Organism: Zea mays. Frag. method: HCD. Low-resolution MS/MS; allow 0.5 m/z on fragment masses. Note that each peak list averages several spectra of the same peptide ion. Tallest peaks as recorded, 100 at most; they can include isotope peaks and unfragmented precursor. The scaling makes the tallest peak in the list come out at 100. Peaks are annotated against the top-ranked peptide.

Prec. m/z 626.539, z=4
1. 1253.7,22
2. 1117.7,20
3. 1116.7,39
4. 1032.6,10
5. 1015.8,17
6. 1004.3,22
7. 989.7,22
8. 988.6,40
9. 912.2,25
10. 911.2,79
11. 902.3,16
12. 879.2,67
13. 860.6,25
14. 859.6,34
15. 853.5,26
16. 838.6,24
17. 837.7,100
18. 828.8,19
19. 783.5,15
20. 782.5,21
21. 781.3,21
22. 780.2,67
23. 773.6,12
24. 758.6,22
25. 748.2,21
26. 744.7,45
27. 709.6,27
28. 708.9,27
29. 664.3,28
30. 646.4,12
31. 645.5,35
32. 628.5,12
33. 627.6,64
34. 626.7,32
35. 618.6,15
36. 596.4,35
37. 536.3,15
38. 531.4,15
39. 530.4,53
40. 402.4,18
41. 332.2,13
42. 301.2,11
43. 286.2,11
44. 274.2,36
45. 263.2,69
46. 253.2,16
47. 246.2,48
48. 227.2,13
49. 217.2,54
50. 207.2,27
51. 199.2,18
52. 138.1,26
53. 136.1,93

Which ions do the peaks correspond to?
ion	m/z
y4	530.4
y5 +D	645.5
y6 +L	758.6
y7 +T	859.6
y8 +E	988.6
y9 +Q	1116.7
y10 +H	1253.7
y11 2+ +Y	708.9
y12 2+ +A	744.7
y13 2+ +A	780.2
y14 2+ +D	837.7
y15 2+ +M(ox)	911.2
y16 2+ +W	1004.3
b2 +FD	263.2
y2-NH3	286.2
y10-H2O 2+	618.6
imm. Y	136.1
y4 isotope	531.4
y5 isotope	646.4
y8 isotope	989.7
y9 isotope	1117.7

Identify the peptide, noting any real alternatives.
{"FDFSWM(ox)DAAYHQETLDNLRK": 0.95, "FDFSW(ox)MDAAYHQETLDNLRK": 0.05}

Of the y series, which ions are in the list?
y4, y5, y6, y7, y8, y9, y10, y11, y12, y13, y14, y15 and y16.

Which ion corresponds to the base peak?
mz=837.7; ion=y14 2+; description=the last 14 residues (DAAYHQETLDNLRK), charge 2+